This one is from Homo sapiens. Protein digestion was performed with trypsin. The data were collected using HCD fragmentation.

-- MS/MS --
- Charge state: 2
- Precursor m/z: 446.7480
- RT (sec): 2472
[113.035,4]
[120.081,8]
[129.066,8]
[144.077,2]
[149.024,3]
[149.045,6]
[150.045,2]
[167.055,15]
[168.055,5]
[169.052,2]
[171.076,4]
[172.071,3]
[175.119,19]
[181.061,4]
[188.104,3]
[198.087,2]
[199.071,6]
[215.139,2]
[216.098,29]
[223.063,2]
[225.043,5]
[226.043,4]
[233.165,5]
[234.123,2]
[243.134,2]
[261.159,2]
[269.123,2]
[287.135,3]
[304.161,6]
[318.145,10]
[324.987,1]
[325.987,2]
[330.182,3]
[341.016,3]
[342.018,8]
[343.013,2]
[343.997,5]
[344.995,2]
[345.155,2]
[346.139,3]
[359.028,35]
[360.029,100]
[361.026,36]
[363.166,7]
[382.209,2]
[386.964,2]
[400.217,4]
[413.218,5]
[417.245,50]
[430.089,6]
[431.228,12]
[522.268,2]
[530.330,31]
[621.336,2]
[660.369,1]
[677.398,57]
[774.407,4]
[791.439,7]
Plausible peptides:
#1 TNFILER [0.99]
Formula: C40H65N11O12; Calculated mass: 891.4814 Da; Precursor error: +0.0 ppm; Backbone bonds with an ion: 6 of 6; Taxon: Homo sapiens; Measured neutral mass: 891.481 Da; Order taken from the database: none
Annotated peaks: Imm-F 120.081, y1 175.119, a2 188.104, b2-H2O 198.087, b2-NH3 199.071, LE-CO internal 215.139, b2 216.098, FI-CO internal 233.165, LE internal 243.134, FI internal 261.159, y2-NH3 287.135, y2 304.161, b3-H2O 345.155, b3-NH3 346.139, b3 363.166, y3-NH3 400.217, y3 417.245, y4 530.330, y5-NH3 660.369, y5 677.398, y6-NH3 774.407, y6 791.439